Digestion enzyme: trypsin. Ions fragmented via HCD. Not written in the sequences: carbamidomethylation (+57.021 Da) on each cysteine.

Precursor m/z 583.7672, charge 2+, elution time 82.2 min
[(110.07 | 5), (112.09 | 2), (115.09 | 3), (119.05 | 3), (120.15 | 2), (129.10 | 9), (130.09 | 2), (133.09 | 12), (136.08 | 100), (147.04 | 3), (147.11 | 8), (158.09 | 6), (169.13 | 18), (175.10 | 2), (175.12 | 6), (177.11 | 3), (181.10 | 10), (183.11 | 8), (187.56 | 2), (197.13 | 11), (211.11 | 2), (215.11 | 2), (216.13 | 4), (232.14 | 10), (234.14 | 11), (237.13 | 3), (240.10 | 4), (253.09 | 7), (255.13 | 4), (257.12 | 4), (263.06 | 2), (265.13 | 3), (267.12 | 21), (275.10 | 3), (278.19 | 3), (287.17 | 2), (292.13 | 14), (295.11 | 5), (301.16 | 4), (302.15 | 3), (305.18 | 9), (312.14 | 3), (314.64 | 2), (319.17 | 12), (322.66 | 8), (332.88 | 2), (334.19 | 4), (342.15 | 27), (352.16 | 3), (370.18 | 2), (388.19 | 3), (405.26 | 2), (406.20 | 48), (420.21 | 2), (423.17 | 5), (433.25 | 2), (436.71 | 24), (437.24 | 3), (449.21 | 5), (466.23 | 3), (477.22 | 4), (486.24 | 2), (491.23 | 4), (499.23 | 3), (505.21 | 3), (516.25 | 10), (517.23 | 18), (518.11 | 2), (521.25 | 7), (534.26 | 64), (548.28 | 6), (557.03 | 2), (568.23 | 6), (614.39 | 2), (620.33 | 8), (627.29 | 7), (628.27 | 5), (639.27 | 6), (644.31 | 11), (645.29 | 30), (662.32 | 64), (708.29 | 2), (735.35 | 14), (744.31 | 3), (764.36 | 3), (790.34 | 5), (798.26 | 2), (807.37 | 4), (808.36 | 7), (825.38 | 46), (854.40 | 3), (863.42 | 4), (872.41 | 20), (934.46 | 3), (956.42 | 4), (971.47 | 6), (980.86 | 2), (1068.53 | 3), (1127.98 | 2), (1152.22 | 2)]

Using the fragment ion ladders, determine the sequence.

The neutral mass of the precursor (m/z 583.7672, 2+) is 1165.520 Da.

Beginning at water plus a proton (19.018), read the y ions from the C-terminus:
y1 175.12: +156.10 = R
y2 232.14: +57.02 = G
y3 319.17: +87.03 = S
y4 406.20: +87.03 = S
y5 534.26: +128.06 = Q
y6 662.32: +128.06 = Q
y7 825.38: +163.06 = Y
y8 956.42: +131.04 = M
Step from the final y ion to the whole peptide (MH+): 210.11 = a gap, not read here

The b ladder begins at 1.007 (a proton) and is read from the N-terminus:
b(n) 211.11: +210.10 = a gap, not read here
b(n) 342.15: +131.04 = M
b(n) 505.21: +163.06 = Y

Combined: [gap 210.10]MYQQSSGR. These steps give only the mass of each gap.

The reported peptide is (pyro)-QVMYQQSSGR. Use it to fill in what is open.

210.10 = (pyro)-QV (calculated 210.100)
The whole peptide comes to 1165.519 Da, against 1165.520 measured.

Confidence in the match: 0.99
Ion assignments:
immonium Y	136.08
y6	662.32
y5	534.26
y4	406.20
y7	825.38
y6-NH3	645.29
b3	342.15
int. MY-CO	267.12
y5-NH3	517.23
int. YQ	292.13
y3	319.17
y6-H2O	644.31
y5-H2O	516.25
y2	232.14
y6-H2O^2+	322.66
a2	183.11
y7-NH3	808.36
y1-NH3	158.09
y1	175.12
int. MY	295.11
int. MYQ	423.17
y8	956.42
a4	477.22
y3-H2O	301.16
int. QQ	257.12
y7-H2O	807.37
y4-H2O	388.19
b4	505.21
y3-NH3	302.15
b2	211.11
y2-NH3	215.11
immonium R-NH3	112.09